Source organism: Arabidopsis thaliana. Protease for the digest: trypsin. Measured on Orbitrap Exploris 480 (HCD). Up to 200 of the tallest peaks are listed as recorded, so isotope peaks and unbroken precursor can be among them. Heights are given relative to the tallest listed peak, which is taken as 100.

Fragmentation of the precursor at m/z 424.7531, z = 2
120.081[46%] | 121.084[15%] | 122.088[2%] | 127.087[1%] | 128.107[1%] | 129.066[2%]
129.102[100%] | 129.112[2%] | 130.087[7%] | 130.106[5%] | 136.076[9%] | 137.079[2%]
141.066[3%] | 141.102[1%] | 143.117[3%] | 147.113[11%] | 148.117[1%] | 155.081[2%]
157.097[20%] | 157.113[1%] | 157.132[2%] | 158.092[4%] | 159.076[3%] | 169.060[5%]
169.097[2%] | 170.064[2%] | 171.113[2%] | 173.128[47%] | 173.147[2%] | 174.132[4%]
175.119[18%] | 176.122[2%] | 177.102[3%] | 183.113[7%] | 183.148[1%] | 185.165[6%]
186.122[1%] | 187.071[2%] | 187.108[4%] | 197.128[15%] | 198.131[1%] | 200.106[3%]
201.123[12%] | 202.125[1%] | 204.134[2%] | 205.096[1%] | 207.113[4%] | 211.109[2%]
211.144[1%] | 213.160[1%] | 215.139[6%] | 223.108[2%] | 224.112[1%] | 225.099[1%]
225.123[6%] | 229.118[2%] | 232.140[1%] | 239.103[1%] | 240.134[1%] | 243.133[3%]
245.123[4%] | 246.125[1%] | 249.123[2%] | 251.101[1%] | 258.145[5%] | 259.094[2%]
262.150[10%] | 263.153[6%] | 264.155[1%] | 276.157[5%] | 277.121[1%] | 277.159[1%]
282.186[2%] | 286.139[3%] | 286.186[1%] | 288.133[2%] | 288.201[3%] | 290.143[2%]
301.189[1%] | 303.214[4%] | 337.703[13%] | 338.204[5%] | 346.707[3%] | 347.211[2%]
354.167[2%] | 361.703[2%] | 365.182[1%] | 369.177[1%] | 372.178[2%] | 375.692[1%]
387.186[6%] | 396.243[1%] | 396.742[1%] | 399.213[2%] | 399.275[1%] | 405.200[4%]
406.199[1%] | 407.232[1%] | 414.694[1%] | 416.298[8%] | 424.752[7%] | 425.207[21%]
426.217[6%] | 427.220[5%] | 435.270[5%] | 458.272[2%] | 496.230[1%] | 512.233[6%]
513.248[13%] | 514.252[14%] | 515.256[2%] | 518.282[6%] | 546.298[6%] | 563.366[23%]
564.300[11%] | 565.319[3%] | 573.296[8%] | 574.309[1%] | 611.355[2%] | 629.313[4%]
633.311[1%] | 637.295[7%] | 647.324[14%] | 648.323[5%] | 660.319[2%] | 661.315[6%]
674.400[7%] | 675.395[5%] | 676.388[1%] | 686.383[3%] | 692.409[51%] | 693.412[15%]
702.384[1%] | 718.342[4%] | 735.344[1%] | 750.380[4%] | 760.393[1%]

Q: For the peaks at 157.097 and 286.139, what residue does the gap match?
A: Difference 129.042, in line with glutamate (E) (residue mass 129.043).

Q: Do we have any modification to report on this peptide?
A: No modification to report.

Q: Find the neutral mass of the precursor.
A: 847.492 Da, i.e. (m/z − 1.00728) × 2.

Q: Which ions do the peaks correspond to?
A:
* 129.10 = a_2
* 692.41 = y_5
* 120.08 = imm(F)
* 563.37 = y_4
* 157.10 = b_2
* 693.41 = y_5 M+1
* 337.70 = y_5-H2O^2
* 201.12 = internal VE-CO
* 147.11 = y_1
* 416.30 = y_3
* 130.09 = y_1-NH3
* 674.40 = y_5-H2O
* 424.75 = p^2
* 258.15 = a_3
* 338.20 = y_5-H2O^2 M+1
* 130.11 = a_2 M+1
* 303.21 = y_2
* 346.71 = y_5^2
* 286.14 = b_3
* 129.11 = imm(R)
* 229.12 = internal VE
* 347.21 = y_5^2 M+1
* 282.19 = y_4^2
* 211.11 = internal VE-H2O
* 399.28 = y_3-NH3
* 396.24 = y_6^2
* 148.12 = y_1 M+1
* 202.13 = internal VE-CO M+1
* 286.19 = y_2-NH3

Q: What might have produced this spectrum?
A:
1) GVEFIRK: highly likely

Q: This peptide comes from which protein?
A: Malate dehydrogenase 2, peroxisomal (PMDH2, Q9ZP05), residues 348 to 354; number of other genes with the same peptide: 1.